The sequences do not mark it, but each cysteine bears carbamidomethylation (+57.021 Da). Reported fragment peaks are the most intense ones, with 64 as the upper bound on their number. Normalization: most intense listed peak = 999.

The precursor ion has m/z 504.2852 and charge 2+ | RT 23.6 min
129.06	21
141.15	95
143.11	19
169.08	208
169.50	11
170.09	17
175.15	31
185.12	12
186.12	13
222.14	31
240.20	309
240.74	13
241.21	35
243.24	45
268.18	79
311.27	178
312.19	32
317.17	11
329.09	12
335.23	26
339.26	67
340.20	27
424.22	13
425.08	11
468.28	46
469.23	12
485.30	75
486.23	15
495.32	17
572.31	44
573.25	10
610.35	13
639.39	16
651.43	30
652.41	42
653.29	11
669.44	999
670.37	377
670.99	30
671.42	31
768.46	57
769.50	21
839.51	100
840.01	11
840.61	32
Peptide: APAVPSPAAAR, probability 0.99
Mods: none
Elemental formula: C44H74N14O13
Theoretical neutral mass: 1006.5560 Da
Bond coverage: 6 of 10
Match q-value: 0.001
From protein: Uncharacterized protein (CHLRE_01g053950v5, A0A2K3E895)
Protein positions: 794-804
Neutral mass: 1006.556 Da
Ion assignments: y1 (175.15) | y5 (485.30) | y5++ (243.24) | y6 (572.31) | y7 (669.44) | y7++ (335.23) | y8 (768.46) | y9 (839.51) | b2 (169.08) | b3 (240.20) | b4 (339.26) | y5-NH3 (468.28) | y7-H2O (651.43) | y7-NH3 (652.41) | b3-H2O (222.14) | a2 (141.15) | a4 (311.27) | y5-NH3 M+1 (469.23) | y5 M+1 (486.23) | y6 M+1 (573.25) | y7-NH3 M+1 (653.29) | y7 M+1 (670.37) | y8 M+1 (769.50)

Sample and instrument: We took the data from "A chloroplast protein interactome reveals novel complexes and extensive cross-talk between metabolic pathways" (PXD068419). Biological source: Chlamydomonas reinhardtii. Sample details: material: cells; genotype: expressing Venus-3xFLAG-tagged chloroplast protein; treatment: anti-FLAG affinity purification; medium: TP medium, air bubbling, 150 umol photons m-2 s-1 light; extract: FLAG pull-down eluate, in-gel tryptic digest. Proteins were proteolysed with trypsin. The instrument used was Orbitrap Fusion Lumos. Expect fragment mass errors of up to 0.5 m/z.